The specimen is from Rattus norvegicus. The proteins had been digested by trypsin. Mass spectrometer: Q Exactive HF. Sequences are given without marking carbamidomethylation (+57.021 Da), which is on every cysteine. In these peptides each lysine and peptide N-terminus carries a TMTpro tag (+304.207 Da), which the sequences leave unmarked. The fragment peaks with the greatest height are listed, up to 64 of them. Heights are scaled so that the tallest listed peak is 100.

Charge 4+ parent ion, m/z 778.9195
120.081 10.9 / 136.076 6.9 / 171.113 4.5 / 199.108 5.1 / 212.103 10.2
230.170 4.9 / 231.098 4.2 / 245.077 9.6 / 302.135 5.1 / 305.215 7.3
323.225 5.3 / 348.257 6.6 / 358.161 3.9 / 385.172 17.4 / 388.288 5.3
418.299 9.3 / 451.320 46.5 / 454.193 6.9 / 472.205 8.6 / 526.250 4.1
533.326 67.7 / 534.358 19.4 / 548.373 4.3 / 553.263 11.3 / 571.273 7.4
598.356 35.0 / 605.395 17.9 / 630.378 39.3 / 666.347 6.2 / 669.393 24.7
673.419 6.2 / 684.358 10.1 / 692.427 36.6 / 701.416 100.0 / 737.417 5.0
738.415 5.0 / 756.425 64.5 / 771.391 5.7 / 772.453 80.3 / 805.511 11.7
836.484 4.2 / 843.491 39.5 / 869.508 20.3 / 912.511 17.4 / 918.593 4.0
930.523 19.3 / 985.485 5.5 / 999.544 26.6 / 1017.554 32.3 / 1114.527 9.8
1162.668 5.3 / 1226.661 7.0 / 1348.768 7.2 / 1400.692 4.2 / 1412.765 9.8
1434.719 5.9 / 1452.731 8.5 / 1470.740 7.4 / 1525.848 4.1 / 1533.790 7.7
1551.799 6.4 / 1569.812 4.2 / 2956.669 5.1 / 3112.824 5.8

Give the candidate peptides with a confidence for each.
LDPAAASSPTGESVISVDELISAM[+15.9949]K - 99%

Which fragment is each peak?
b4 701.416, b5 772.453, b2 533.326, y4 756.425, y1 451.320, b6 843.491, b3 630.378, y4-64 692.427, y2 598.356, b8 1017.554, b8-18 999.544, y3 669.393, y5 869.508, y2-64 534.358, b7 930.523, y3-64 605.395, int PTGE 385.172, b7-18 912.511, y5-64 805.511, y10 1412.765, int DE 245.077, b1 418.299, int PTGES 472.205, int PTGESV 571.273, b13-18 1470.740, tag ion 305.215, y10-64 1348.768, y8 1226.661, a4 673.419, y8-64 1162.668, int SVD 302.135, int PT 199.108, y4-18 738.415, int PT-28 171.113, b14-18 1569.812, y11 1525.848, y6-64 918.593, int DEL 358.161